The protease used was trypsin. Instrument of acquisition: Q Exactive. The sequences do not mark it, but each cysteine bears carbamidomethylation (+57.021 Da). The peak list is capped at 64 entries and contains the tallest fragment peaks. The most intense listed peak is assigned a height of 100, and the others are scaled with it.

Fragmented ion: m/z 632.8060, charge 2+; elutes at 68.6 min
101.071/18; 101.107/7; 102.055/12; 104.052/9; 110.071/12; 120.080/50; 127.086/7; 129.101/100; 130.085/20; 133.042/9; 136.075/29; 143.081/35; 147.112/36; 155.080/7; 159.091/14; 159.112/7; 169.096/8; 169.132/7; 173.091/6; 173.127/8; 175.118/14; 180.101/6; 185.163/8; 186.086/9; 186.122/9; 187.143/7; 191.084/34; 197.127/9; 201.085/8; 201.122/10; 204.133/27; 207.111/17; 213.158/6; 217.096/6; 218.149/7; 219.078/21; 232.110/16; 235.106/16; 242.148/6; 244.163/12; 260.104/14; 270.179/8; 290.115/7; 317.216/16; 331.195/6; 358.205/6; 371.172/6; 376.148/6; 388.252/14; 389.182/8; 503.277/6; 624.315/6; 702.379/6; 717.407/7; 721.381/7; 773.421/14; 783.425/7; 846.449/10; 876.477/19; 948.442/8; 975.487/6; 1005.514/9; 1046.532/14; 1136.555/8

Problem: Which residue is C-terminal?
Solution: K, that is, lysine.

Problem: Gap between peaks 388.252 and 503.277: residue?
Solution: It works out to 115.025, which fits aspartate (D) (residue mass 115.027).

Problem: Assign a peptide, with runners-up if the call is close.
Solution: {"SMAEETLDAAVK": 0.99}

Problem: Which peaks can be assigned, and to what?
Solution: 101.107 is immonium K, 102.055 is immonium E, 104.052 is immonium M, 129.101 is y1-H2O, 130.085 is y1-NH3, 147.112 is y1, 191.084 is a2, 219.078 is b2, 242.148 is internal AAV, 290.115 is b3, 317.216 is y3, 388.252 is y4, 503.277 is y5, 717.407 is y7, 846.449 is y8, 975.487 is y9, 1046.532 is y10
Further peaks fit a co-eluting peptide: KMEPDYLALGK, 2+, precursor 632.83. Ions: 204.133 is y2, 389.182 is b3, 876.477 is y8, 948.442 is b8, 1005.514 is y9, 1136.555 is y10